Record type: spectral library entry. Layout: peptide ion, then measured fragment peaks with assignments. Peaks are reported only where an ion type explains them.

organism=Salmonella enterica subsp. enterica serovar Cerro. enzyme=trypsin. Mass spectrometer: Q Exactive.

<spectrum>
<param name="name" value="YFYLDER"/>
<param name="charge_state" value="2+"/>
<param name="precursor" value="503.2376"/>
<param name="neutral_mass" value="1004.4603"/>
<productMz>84.0450 86.0970 88.0391 102.0552 112.0871 120.0810 136.0757 158.0924 175.1191 283.1440 287.1356 304.1613 311.1379 402.1624 419.1866 532.2737 695.3342</productMz>
<height>2 29 1 2 1 41 100 4 18 46 2 46 6 1 6 8 22</height>
<assignment>"imm(E-H2O)" "imm(L/I)" "imm(D)" "imm(E)" "imm(R-NH3)" "imm(F)" "imm(Y)" "y(1)-NH3" "y(1)" "a(2)" "y(2)-NH3" "y(2)" "b(2)" "y(3)-NH3" "y(3)" "y(4)" "y(5)"</assignment>
</spectrum>
Conf.: almost certain, 99%